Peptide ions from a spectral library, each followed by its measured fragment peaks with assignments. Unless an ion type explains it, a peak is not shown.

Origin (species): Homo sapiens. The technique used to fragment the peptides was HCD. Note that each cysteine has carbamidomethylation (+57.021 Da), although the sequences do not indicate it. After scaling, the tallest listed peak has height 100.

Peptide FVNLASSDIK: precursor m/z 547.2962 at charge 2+
120.081 72 imm. F
129.102 8 y1-H2O
147.112 5 y1
200.138 7 int NL-CO
219.149 100 a2
228.133 6 int NL
247.142 25 b2
260.195 20 y2
361.185 28 b3
549.285 26 y5
620.322 49 y6
733.407 20 y7
847.448 88 y8
Match probability: 99%

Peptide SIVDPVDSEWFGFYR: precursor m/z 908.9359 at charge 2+
102.055 14 imm. E
120.081 49 imm. F
136.076 32 imm. Y
159.091 8 imm. W
169.134 22 int PV-CO
173.128 100 a2
175.119 25 y1
183.113 5 b2-H2O
185.092 12 int DP-CO
197.128 17 int PV
201.123 54 b2
213.087 16 int DP
312.155 25 int VDP
542.270 16 y4
689.342 19 y5
701.821 5 y11²⁺
875.419 27 y6
1004.458 5 y7
1091.493 38 y8
1206.510 31 y9
1305.585 5 y10
1402.634 52 y11
1517.658 13 y12
Match probability: 99%

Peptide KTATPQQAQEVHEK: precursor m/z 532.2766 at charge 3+
101.071 50 imm. Q
102.055 10 imm. E
110.071 17 imm. H
129.102 72 y1-H2O
130.087 8 y1-NH3
145.096 30 int TA-CO
147.112 14 y1
173.092 39 int TA
226.119 42 int PQ
258.145 9 y2-H2O
274.139 10 int TAT
276.156 12 y2
314.176 33 b6²⁺
354.175 20 int PQQ
376.189 9 y6-H2O²⁺
376.681 11 y6-NH3²⁺
384.223 31 b4-H2O
385.197 8 y6²⁺
402.233 76 b4
413.213 44 y3
420.712 12 y7²⁺
475.736 8 y8-H2O²⁺
499.284 15 b5
512.280 34 y4
526.604 16 p-NH3³⁺
588.294 13 y10-H2O²⁺
588.786 22 y10-NH3²⁺
597.297 72 y10²⁺
609.331 11 b6-H2O
627.344 65 b6
641.325 46 y5
647.823 21 y11²⁺
724.854 8 b13²⁺
725.360 9 y13-NH3²⁺
733.868 11 y13²⁺
738.382 17 b7-NH3
751.377 14 y6-H2O
752.359 28 y6-NH3
755.396 21 b7
769.380 71 y6
826.454 18 b8
840.417 100 y7
951.451 28 y8-NH3
968.481 45 y8
1193.569 15 y10
Match probability: 99%

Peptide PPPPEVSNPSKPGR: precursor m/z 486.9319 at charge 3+
157.098 3 int PS-CO
167.083 5 int PS-H2O
167.119 11 a2
175.120 20 y1
185.093 2 int PS
195.114 19 b2
199.109 8 int PE-CO
202.084 3 int SN
216.137 2 int SK
227.104 19 int PE
232.142 2 y2
312.168 7 y3-NH3
313.189 7 int PSK
321.192 7 y6²⁺
324.158 11 int PPE
326.174 8 int PEV
329.196 100 y3
421.212 6 int PPPE
422.227 3 y12³⁺
423.228 12 int PPEV
457.292 21 y4
471.266 2 y9²⁺
500.254 2 b5-H2O
510.260 5 int PPEVS
518.266 19 b5
520.279 8 int PPPEV
526.310 2 y5-H2O
527.248 2 int PEVSN
535.789 2 y10²⁺
544.324 19 y5
584.313 10 y11²⁺
617.335 6 b6
623.366 2 y6-H2O
624.299 11 int PPEVSN
632.841 25 y12²⁺
641.378 61 y6
686.359 9 b7-H2O
755.418 7 y7
801.386 3 b8-NH3
818.418 10 b8
825.431 2 y8-NH3
842.453 14 y8
941.526 9 y9
1070.569 2 y10
1167.613 8 y11
Match probability: 99%